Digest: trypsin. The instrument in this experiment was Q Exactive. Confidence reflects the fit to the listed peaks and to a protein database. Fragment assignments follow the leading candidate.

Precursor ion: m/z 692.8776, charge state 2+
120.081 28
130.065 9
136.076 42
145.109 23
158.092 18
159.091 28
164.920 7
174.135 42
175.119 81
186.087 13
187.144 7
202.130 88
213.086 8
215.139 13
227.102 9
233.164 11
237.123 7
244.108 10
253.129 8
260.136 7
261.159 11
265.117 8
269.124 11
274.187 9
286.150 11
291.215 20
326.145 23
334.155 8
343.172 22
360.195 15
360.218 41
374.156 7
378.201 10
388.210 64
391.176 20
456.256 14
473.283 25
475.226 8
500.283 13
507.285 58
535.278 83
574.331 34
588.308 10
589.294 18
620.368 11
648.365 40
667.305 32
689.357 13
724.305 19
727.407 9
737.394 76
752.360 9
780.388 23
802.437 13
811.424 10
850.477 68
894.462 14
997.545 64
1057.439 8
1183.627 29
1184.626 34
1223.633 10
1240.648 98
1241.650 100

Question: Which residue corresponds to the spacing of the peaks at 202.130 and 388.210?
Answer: The spacing of 186.080 matches tryptophan (W), whose residue mass is 186.079.

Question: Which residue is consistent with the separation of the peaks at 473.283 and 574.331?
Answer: For a gap of 101.048, the match is threonine (T), with residue mass 101.048.

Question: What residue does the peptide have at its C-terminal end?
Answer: Residue: arginine (R).

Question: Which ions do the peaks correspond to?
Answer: 175.119 = y1 +R | 360.195 = y3 +GQ | 473.283 = y4 +L | 574.331 = y5 +T | 737.394 = y6 +Y | 850.477 = y7 +L | 997.545 = y8 +F | 1183.627 = y9 +W | 202.130 = b1 +[iTRAQ4plex]-G | 388.210 = b2 +W | 535.278 = b3 +F | 648.365 = b4 +L | 811.424 = b5 +Y | 158.092 = y1-NH3 | 286.150 = y2-NH3 | 343.172 = y3-NH3 | 456.256 = y4-NH3 | 894.462 = b6-H2O | 174.135 = a1 | 360.218 = a2 | 507.285 = a3 | 620.368 = a4 | 186.087 = internal-GQ | 187.144 = internal-TL-CO | 215.139 = internal-TL | 233.164 = internal-FL-CO | 237.123 = internal-YT-CO | 261.159 = internal-FL | 265.117 = internal-YT | 334.155 = internal-WF | 378.201 = internal-LYT | 120.081 = imm. F | 136.076 = imm. Y | 159.091 = imm. W | 145.109 = cleaved tag | 1184.626 = y9 M+1

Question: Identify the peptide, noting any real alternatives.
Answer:
1) [iTRAQ4plex]-GWFLYTLGQR - 99%

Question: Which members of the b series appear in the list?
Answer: b1, b2, b3, b4 and b5.